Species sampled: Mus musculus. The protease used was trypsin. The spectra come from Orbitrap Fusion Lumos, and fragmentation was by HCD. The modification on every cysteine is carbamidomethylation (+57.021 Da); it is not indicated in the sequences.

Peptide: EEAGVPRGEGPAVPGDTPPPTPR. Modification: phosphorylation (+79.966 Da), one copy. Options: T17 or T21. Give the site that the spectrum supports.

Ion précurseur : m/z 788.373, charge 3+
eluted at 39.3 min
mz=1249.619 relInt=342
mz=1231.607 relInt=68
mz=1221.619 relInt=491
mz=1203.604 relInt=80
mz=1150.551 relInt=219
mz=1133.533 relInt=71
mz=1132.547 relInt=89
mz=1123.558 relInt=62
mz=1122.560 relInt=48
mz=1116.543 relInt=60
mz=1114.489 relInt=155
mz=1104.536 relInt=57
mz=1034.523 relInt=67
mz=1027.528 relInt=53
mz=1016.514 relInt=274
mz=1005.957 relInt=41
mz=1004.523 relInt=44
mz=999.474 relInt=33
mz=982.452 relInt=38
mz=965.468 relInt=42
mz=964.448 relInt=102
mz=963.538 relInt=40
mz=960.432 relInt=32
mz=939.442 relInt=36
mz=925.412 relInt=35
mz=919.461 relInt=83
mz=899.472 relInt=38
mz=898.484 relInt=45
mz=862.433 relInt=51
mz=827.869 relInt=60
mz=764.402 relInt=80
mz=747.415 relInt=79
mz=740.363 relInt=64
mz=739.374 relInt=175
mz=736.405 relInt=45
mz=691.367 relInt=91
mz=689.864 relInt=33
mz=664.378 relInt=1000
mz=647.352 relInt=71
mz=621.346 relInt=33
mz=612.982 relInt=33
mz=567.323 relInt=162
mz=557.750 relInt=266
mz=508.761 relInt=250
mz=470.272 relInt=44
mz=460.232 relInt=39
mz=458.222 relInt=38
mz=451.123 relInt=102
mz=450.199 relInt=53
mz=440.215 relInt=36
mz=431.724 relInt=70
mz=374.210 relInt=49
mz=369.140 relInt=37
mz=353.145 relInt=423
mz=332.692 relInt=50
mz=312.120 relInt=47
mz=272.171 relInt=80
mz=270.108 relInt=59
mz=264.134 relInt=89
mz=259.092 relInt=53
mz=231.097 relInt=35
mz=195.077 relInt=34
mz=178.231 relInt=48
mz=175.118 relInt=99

Modification site T17, peptide EEAGVPRGEGPAVPGDT(+79.97)PPPTPR. It is T17, and not T21, that fits y6++ at 332.692, y5 at 567.323 and y6 at 664.378.

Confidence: 0.99
Peaks accounted for: 175.118 y1, 231.097 a2, 259.092 b2, 270.108 PGD internal, 272.171 y2, 312.120 b3-H2O, 332.692 y6++, 369.140 b4-H2O, 374.210 y7-H3PO4++, 431.724 y8-H3PO4++, 451.123 PGDT(+79.97) internal, 460.232 y9-H3PO4++, 470.272 y4, 508.761 y10-H3PO4++, 557.750 y10++, 567.323 y5, 647.352 y6-NH3, 664.378 y6, 739.374 b7, 747.415 y7-H3PO4, 862.433 y8-H3PO4, 919.461 y9-H3PO4, 939.442 y18++, 964.448 b10-H2O, 982.452 b10, 1016.514 y10-H3PO4, 1114.489 y10, 1122.560 a12, 1123.558 a12 13C, 1132.547 b12-H2O, 1133.533 b12-NH3, 1150.551 b12, 1221.619 a13, 1231.607 b13-H2O, 1249.619 b13